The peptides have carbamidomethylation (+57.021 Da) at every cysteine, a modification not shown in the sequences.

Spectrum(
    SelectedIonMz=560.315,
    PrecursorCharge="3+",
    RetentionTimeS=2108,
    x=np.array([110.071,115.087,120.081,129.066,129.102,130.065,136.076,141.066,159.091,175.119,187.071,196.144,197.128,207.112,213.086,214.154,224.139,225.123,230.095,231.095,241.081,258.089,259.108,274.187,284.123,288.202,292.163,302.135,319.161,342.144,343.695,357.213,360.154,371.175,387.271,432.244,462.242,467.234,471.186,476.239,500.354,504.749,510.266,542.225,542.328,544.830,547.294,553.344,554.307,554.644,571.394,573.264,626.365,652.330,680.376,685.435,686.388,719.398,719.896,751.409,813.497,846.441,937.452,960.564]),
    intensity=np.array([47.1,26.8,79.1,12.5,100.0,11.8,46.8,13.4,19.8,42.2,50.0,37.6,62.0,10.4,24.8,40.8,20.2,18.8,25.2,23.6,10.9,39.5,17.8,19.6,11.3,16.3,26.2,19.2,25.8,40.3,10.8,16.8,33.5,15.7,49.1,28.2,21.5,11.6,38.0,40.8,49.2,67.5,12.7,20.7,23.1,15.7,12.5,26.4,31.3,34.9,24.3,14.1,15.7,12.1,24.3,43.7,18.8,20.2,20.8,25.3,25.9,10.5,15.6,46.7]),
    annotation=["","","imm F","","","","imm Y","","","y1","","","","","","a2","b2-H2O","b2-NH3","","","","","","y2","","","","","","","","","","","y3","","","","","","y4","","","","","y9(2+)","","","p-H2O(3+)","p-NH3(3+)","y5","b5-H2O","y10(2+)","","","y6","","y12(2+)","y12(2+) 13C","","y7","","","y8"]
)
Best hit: QLGEYKFQNALLVR
Reliability: high
Modifications: none | Calculated monoisotopic mass: 1677.9202 Da | Share of listed intensity explained: 36% | Backbone bonds with an ion: 11 of 13 | Protein match: Albumin (ALB, P02768) | Location: 421-434 | Order taken from the database: Q1-L2, G3-E4

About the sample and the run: Origin (species): Homo sapiens. Acquired with HCD fragmentation.